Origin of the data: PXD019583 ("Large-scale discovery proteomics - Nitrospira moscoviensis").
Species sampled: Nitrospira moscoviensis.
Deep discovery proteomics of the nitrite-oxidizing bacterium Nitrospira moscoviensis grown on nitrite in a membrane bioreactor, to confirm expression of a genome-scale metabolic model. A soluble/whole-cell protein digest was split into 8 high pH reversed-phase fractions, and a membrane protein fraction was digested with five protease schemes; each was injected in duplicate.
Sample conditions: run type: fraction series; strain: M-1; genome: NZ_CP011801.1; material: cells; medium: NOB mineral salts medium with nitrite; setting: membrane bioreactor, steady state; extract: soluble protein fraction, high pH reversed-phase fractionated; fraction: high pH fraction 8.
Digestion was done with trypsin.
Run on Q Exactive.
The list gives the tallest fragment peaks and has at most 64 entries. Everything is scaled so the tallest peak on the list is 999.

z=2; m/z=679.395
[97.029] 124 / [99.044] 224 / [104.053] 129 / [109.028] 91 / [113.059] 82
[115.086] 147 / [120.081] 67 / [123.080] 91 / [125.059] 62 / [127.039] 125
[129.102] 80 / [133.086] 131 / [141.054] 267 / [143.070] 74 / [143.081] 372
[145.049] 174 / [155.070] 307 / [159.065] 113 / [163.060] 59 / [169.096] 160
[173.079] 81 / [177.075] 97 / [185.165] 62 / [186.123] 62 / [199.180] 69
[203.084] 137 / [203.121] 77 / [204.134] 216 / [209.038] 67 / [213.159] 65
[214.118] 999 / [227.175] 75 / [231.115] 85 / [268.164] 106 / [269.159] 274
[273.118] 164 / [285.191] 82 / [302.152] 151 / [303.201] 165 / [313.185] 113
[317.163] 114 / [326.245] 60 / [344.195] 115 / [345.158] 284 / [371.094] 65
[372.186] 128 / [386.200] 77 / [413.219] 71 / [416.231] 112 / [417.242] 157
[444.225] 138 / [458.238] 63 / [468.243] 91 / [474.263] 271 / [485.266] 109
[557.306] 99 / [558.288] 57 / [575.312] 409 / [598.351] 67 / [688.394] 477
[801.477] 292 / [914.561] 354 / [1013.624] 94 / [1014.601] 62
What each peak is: 204.134 -> y2 +GK, 303.201 -> y3 +V, 417.242 -> y4 +N, 474.263 -> y5 +G, 575.312 -> y6 +T, 688.394 -> y7 +I, 801.477 -> y8 +I, 914.561 -> y9 +L, 1013.624 -> y10 +V, 143.081 -> b2 +AA, 214.118 -> b3 +A, 345.158 -> b4 +M, 444.225 -> b5 +V, 557.306 -> b6 +L, 129.102 -> y1-H2O, 285.191 -> y3-H2O, 558.288 -> y6-NH3, 115.086 -> a2, 186.123 -> a3, 317.163 -> a4, 416.231 -> a5, 185.165 -> int(VL-CO), 199.180 -> int(LI-CO), 203.084 -> int(AM), 203.121 -> int(MV-CO), 213.159 -> int(VL), 227.175 -> int(LI), 231.115 -> int(MV), 273.118 -> int(TGN), 302.152 -> int(AMV), 372.186 -> int(TGNV), 386.200 -> int(ITGN), 104.053 -> M immonium
Putative peptide: AAAMVLIITGNVGK (confident)
Calculated monoisotopic mass: 1356.7799 Da
Matched intensity: 63%
Bonds covered: 11 of 13
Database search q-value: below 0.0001
Organism: Nitrospira moscoviensis
Neutral mass: 1356.775 Da
Residues whose order the peaks leave open: G13-K14